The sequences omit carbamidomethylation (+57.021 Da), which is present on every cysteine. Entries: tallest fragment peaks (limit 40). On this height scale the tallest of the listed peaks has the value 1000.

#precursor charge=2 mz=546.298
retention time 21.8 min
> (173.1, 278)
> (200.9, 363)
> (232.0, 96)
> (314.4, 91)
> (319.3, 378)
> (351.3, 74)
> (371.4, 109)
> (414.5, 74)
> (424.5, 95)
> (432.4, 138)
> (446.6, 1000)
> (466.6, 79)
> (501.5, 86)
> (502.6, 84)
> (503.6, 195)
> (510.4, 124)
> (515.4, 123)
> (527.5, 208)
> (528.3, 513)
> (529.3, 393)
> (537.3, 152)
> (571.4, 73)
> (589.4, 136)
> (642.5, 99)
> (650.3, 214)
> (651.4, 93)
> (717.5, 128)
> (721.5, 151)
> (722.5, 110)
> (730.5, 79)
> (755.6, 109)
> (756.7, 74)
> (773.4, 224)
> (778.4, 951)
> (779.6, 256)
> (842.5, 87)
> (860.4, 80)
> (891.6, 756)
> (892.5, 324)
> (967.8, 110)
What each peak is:
y2 +GR	232.0
y3 +S	319.3
y4 +L	432.4
y5 +A	503.6
y6 +M(+15.99)	650.3
y7 +A	721.5
y8 +G	778.4
y9 +L	891.6
y9 2+	446.6
b3 +TVL	314.4
b4 +G	371.4
b6 +AM(+15.99)	589.4
b8 +AL	773.4
b9 +S	860.4
b5-H2O	424.5
b6-H2O	571.4
b7-H2O	642.5
b8-H2O	755.6
b9-H2O	842.5
a2	173.1
precursor-H2O 2+	537.3
y6 iso1	651.4
y9 iso1	892.5
Top hit: TVLGAM(+15.99)ALSGR
Assignment confidence: very strong
Alternatives: nothing close
Mods: oxidation on M6; Calculated monoisotopic mass: 1090.5805 Da; Intensity explained: 67%; Bonds covered: 8 of 10; Protein's organism: Streptomyces lividans; Order taken from the database: T1-V2, G10-R11

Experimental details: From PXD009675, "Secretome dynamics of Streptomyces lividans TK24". The sample was taken from Streptomyces lividans TK24. Sample details: strain: TK24; material: culture supernatant (secretome); medium: minimal medium; time: late-log exponential phase; method: in-solution digestion. Digest: trypsin. The method of fragmentation was CID. MS2 resolution: low (0.5 m/z tolerance).